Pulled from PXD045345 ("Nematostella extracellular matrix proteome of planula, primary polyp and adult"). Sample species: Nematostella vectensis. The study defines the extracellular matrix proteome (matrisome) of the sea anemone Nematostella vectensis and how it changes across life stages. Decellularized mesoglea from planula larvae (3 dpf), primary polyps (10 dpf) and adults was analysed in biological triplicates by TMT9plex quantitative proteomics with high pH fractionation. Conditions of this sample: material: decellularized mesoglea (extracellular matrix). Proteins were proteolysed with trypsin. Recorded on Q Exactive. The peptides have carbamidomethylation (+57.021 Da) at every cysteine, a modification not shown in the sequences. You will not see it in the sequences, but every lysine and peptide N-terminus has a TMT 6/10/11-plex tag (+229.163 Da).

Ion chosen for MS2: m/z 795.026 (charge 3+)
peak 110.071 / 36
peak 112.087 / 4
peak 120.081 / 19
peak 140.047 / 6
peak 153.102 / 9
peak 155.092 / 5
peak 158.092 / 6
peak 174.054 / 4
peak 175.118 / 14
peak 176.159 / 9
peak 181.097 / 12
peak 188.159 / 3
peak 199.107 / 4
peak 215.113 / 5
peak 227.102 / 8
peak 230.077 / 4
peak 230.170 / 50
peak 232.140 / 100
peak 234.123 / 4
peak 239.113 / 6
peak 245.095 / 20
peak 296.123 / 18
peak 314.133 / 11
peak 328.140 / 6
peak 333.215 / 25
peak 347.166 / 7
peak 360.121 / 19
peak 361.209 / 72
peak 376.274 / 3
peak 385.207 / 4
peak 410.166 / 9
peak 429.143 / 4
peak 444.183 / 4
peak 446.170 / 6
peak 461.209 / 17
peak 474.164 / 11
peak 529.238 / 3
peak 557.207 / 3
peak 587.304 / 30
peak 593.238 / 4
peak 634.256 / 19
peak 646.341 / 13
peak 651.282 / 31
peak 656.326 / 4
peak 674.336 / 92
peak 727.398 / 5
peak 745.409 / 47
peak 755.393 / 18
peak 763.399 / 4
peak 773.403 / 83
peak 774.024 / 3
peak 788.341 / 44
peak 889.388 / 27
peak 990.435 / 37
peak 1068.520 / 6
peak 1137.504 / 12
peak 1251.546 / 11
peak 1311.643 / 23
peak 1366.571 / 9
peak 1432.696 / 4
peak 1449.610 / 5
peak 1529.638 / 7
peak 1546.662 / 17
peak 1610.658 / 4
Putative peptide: MPESVPM(ox)DNFTTHW(kyn)NDGR - 75%; or MPESVP(ox)MDNFTTHW(kyn)NDGR - 15%
The fragments leave the site open.
Source protein: Calponin-homology (CH) domain-containing protein (NEMVEDRAFT_v1g239614, A7RNL3)
Position in protein: 500-517
Observed mass: 2382.056 Da
Annotation for the leading candidate: y2 = 232.140; b4 = 674.336; b5 = 773.403; b1 = 361.209; intact tag = 230.170; a5 = 745.409; y6 = 788.341; y8 = 990.435; Imm-H = 110.071; y5 = 651.282; b3 = 587.304; y7 = 889.388; a1 = 333.215; internal PM(ox) = 245.095; y5-17 = 634.256; Imm-F = 120.081; internal PM(ox)D = 360.121; internal PES-18 = 296.123; b5-18 = 755.393; y4 = 461.209; y13-64 = 1546.662; y1 = 175.118; a4 = 646.341; y9 = 1137.504; y10 = 1251.546; internal PES = 314.133; internal PM(ox)DN = 474.164; y11 = 1366.571; internal PE = 227.102; y3 = 347.166; y1-17 = 158.092; internal TH = 239.113; b8-64 = 1068.520; internal HW(kyn) = 328.140; y12-64 = 1449.610; y2-17 = 215.113; internal DN = 230.077; b4-18 = 656.326; y13 = 1610.658; Imm-R-17 = 112.087; y4-17 = 444.183; internal PE-28 = 199.107; internal HW(kyn)ND = 557.207